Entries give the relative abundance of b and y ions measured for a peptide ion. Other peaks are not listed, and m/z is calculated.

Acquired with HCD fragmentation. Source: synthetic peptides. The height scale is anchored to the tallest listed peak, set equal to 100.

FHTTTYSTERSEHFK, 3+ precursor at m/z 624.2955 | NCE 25
    147.113 (5) y1
    285.135 (51) b2
    294.181 (6) y2
    386.182 (5) b3
    431.240 (2) y3
    560.773 (2) y9++
    642.304 (1) y10++
    692.828 (3) y11++
    720.823 (6) b12++
    743.352 (17) y12++
    751.341 (1) b6
    789.353 (6) b13++
    793.876 (100) y13++
    862.405 (2) y14++
    862.887 (4) b14++
    1068.463 (1) b9
    1120.538 (3) y9
    1586.745 (1) y13

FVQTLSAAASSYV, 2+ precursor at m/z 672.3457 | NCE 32
    118.086 (24) y1
    247.144 (38) b2
    281.150 (100) y2
    375.203 (45) b3
    589.334 (26) b5
    747.404 (26) b7
    818.441 (27) b8
    889.478 (14) b9

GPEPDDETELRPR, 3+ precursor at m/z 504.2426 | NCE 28
    155.081 (15) b2
    175.119 (1) y1
    271.182 (1) y4++
    272.172 (1) y2
    284.124 (10) b3
    335.703 (1) y5++
    386.227 (1) y6++
    428.273 (1) y3
    450.749 (4) y7++
    508.262 (7) y8++
    541.357 (1) y4
    565.775 (5) y9++
    611.231 (1) b6
    614.302 (100) y10++
    678.823 (16) y11++
    727.350 (1) y12++
    771.447 (1) y6

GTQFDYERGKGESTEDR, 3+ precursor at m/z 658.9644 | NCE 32
    159.076 (13) b2
    175.119 (22) y1
    287.135 (8) b3
    290.146 (14) y2
    419.188 (1) y3
    434.203 (1) b4
    520.236 (3) y4
    549.230 (1) b5
    567.779 (9) y10++
    607.268 (13) y5
    620.291 (1) b11++
    632.300 (8) y11++
    713.831 (43) y12++
    736.311 (3) y6
    771.345 (63) y13++
    793.332 (18) y7
    844.879 (100) y14++
    900.887 (29) b16++
    908.908 (33) y15++
    921.427 (1) y8
    978.449 (4) y9
    1054.459 (1) b9

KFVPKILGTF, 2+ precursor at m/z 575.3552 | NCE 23
    166.086 (14) y1
    267.134 (8) y2
    276.171 (19) b2
    324.155 (7) y3
    375.239 (67) b3
    388.239 (2) y7++
    413.781 (2) b7++
    437.239 (7) y4
    437.773 (1) y8++
    472.292 (2) b4
    492.816 (12) b9++
    550.324 (3) y5
    600.387 (3) b5
    678.419 (2) y6
    713.471 (9) b6
    775.471 (100) y7
    826.555 (11) b7
    874.540 (43) y8
    883.576 (7) b8
    984.624 (4) b9
    1021.608 (60) y9

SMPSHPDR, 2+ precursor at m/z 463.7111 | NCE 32
    175.119 (29) y1
    219.080 (8) b2
    262.632 (30) y4++
    306.148 (13) y5++
    354.675 (93) y6++
    387.199 (48) y3
    420.195 (5) y7++
    524.258 (20) y4
    611.290 (25) y5
    708.342 (100) y6

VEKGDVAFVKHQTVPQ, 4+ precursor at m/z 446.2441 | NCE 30
    147.076 (31) y1
    229.118 (18) b2
    244.129 (100) y2
    265.134 (5) b5++
    314.669 (3) b6++
    350.187 (5) b7++
    357.213 (4) b3
    414.235 (3) b4
    423.721 (4) b8++
    446.910 (11) b12+++
    468.767 (2) y8++
    473.256 (2) b9++
    480.593 (28) b13+++
    513.616 (7) b14+++
    529.262 (18) b5
    542.301 (5) y9++
    577.819 (5) y10++
    605.833 (5) b11++
    628.330 (19) b6
    669.862 (8) b12++
    699.367 (30) b7
    720.386 (24) b13++
    769.920 (8) b14++
    846.436 (14) b8
    945.504 (3) b9

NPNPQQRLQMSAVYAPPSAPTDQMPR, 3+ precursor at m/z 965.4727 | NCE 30
    175.119 (3) y1
    212.103 (14) b2
    272.172 (2) y2
    326.146 (6) b3
    422.703 (2) y7++
    474.754 (1) b8++
    531.271 (19) y4
    538.783 (3) b9++
    550.264 (10) y10++
    598.790 (100) y11++
    604.304 (4) b10++
    646.298 (1) y5
    647.820 (8) b11++
    683.338 (24) b12++
    732.872 (20) b13++
    800.893 (1) y15++
    814.404 (9) b14++
    844.398 (21) y7
    844.409 (21) y16++
    849.923 (9) b15++
    915.435 (5) y8
    948.501 (4) b8
    1002.467 (9) y9
    1076.560 (2) b9
    1099.520 (27) y10
    1196.573 (96) y11
    1207.600 (2) b10
    1267.610 (11) y12
    1285.136 (4) y23++
    1365.669 (5) b12
    1430.673 (9) y13
    1464.738 (4) b13
    1627.801 (2) b14
    1698.838 (10) b15

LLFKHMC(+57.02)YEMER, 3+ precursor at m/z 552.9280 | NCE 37
    175.119 (36) y1
    227.175 (14) b2
    304.162 (7) y2
    320.202 (1) b5++
    374.244 (1) b3
    435.202 (25) y3
    465.738 (2) b7++
    509.693 (1) y7++
    564.245 (23) y4
    578.223 (100) y8++
    642.270 (20) y9++
    715.804 (19) y10++
    727.308 (34) y5
    770.438 (1) b6
    772.346 (10) y11++
    887.339 (76) y6
    930.469 (1) b7
    1018.379 (90) y7
    1155.438 (48) y8
    1283.533 (5) y9